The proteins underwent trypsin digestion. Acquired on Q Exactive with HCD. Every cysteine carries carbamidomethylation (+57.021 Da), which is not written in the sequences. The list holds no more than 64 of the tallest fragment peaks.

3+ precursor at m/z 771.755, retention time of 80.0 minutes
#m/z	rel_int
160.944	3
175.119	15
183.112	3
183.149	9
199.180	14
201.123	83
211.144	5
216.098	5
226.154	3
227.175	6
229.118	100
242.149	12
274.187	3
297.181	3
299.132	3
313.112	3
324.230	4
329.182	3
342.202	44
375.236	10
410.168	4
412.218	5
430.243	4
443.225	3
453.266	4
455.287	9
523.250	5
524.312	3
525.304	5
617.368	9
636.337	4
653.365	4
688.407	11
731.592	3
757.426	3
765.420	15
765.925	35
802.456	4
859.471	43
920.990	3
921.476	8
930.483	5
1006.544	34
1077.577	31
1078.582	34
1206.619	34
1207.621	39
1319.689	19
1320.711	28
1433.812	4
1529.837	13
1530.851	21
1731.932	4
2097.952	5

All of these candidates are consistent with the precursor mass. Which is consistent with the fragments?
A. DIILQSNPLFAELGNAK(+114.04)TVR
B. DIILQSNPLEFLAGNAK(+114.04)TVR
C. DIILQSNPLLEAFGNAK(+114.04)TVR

C fits best. Matched b and y fragment ions: 14 for A, 14 for B and 17 for C.

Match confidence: 0.99
Peaks accounted for:
175.119	y1
183.149	internal PL-CO
199.180	internal II-CO
201.123	a2
211.144	internal PL
216.098	internal QS
227.175	internal II
229.118	b2
242.149	internal LQ
274.187	y2
299.132	internal SNP
324.230	internal PLL
329.182	internal LQS
342.202	b3
375.236	y3
412.218	internal SNPL
430.243	y7++
443.225	internal LQSN
455.287	b4
617.368	y4
688.407	y5
765.420	y13++
802.456	y6
859.471	y7
920.990	y16-H2O++
921.476	y16-NH3++
1006.544	y8
1077.577	y9
1078.582	y9 13C
1206.619	y10
1207.621	y10 13C
1319.689	y11
1529.837	y13
1530.851	y13 13C